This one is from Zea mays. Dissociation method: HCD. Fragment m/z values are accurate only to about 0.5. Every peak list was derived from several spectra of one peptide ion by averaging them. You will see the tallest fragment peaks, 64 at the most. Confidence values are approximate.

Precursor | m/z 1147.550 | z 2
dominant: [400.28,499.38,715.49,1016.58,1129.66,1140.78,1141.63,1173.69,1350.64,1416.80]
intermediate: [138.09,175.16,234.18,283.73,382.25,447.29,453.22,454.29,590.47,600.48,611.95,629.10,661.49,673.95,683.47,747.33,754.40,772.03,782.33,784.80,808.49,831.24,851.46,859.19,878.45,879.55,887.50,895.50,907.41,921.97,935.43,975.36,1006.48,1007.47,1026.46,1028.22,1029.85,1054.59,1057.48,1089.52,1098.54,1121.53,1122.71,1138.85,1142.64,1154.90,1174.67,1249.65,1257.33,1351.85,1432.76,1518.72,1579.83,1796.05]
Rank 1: VYHVTDYGADPTGAADATAAISK [99%]
PTMs: none
Molecular formula: C100H152N26O36
Calculated monoisotopic mass: 2293.0863 Da
Backbone bonds with an ion: 13 of 22
Matched peaks:
  234.18 y2
  382.25 b3-H2O
  400.28 b3
  499.38 b4
  590.47 y6
  600.48 b5
  661.49 y7
  715.49 b6
  878.45 b7
  879.55 b7 M+1
  907.41 a8
  935.43 b8
  1006.48 b9
  1007.47 b9 M+1
  1016.58 y21²⁺
  1121.53 b10
  1122.71 b10 M+1
  1138.85 parent-H2O²⁺
  1173.69 y13
  1174.67 y13 M+1
  1416.80 y16
  1518.72 b15
  1579.83 y17
  1796.05 y19